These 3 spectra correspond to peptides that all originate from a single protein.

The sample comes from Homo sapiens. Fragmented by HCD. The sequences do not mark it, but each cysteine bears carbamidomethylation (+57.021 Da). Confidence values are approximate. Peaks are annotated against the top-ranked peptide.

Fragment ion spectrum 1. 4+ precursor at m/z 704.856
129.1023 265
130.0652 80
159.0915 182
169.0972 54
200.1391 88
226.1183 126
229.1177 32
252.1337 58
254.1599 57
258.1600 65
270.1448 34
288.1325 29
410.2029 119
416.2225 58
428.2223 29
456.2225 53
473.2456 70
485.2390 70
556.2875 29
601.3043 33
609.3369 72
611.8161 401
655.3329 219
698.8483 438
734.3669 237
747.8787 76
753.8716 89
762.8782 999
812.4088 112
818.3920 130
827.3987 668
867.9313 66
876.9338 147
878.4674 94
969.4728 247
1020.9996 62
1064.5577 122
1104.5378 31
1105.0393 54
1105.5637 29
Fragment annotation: y4 at 416.2225; y5 +G at 473.2456; y7 +GA at 601.3043; y11 at 969.4728; y11++ at 485.2390; y13++ +PR at 611.8161; y14++ +S at 655.3329; y15++ +S at 698.8483; y16++ +A at 734.3669; y17++ +G at 762.8782; y18++ +E at 827.3987; y19++ +V at 876.9338; y23++ at 1104.5378; b2 +AK at 200.1391; b6 at 609.3369; b9 +PAT at 878.4674; b10 +W at 1064.5577; y5-NH3 at 456.2225; y17-H2O++ at 753.8716; y18-H2O++ at 818.3920; y19-H2O++ at 867.9313; int. PA at 169.0972; int. PQ at 226.1183; int. VE at 229.1177; int. PAT-H2O at 252.1337; int. PR at 254.1599; int. PAT at 270.1448; int. TW at 288.1325; int. PSPQ at 410.2029; int. SSPR at 428.2223; immonium W at 159.0915; y23++ isotope at 1105.0393
Top candidate: AKPSPQPATWVEGASSPRPPSSGAGPGSR [0.99]

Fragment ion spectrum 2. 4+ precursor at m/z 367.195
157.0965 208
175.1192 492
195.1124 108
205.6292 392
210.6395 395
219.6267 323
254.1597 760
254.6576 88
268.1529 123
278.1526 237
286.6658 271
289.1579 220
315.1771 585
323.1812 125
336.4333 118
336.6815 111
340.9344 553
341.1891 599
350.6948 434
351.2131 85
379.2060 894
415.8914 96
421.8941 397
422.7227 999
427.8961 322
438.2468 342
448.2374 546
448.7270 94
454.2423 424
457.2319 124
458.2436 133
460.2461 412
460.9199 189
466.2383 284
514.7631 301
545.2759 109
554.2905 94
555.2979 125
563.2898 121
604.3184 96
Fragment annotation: y1 +R at 175.1192; y5++ at 286.6658; y6++ +G at 315.1771; y7++ +A at 350.6948; y8++ +G at 379.2060; y9++ +S at 422.7227; y10++ +S at 466.2383; y11++ +P at 514.7631; y12++ +P at 563.2898; y13+++ +R at 427.8961; y14+++ +P at 460.2461; b3 +SPR at 341.1891; b4 +P at 438.2468; b4++ at 219.6267; b5++ +P at 268.1529; y4-NH3 at 458.2436; y5-NH3 at 555.2979; y5-NH3++ at 278.1526; y10-H2O++ at 457.2319; y12-H2O++ at 554.2905; b3-H2O at 323.1812; b6-H2O at 604.3184; a2 at 157.0965; int. PP at 195.1124; int. PR at 254.1597; int. PRP at 351.2131
Top candidate: SPRPPSSGAGPGSRR [0.99]

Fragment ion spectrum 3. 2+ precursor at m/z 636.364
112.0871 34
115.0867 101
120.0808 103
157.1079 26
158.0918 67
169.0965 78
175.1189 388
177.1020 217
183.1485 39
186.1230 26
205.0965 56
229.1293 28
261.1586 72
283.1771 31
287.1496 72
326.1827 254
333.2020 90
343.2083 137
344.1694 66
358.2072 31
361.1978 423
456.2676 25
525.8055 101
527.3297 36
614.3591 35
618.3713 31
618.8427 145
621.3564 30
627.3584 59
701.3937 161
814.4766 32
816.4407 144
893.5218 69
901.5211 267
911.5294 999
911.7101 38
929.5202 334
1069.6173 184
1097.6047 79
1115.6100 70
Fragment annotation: y1 +R at 175.1189; y3 +PA at 343.2083; y5 +AL at 527.3297; y6 +S at 614.3591; y7 +S at 701.3937; y8 +L at 814.4766; y9 +P at 911.5294; y9++ at 456.2676; b2 +GF at 205.0965; b3 +R at 361.1978; b8 at 816.4407; b9 +L at 929.5202; b11 +PA at 1097.6047; y1-H2O at 157.1079; y1-NH3 at 158.0918; y2-NH3 at 229.1293; y3-NH3 at 326.1827; y9-H2O at 893.5218; y10-NH3++ at 525.8055; b3-NH3 at 344.1694; a2 at 177.1020; a3 at 333.2020; a9 at 901.5211; a11 at 1069.6173; precursor-H2O++ at 627.3584; int. PA at 169.0965; immonium R-NH3 at 112.0871; immonium F at 120.0808
Top candidate: GFRPLSSALPAR [0.99]

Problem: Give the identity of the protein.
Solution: Zinc finger protein 219 (ZNF219, Q9P2Y4).

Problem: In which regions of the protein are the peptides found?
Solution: GFRPLSSALPAR (406-417), AKPSPQPATWVEGASSPRPPSSGAGPGSR (578-606), SPRPPSSGAGPGSRR (593-607).

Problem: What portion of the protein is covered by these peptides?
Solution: Coverage = 42/722 residues = 6%.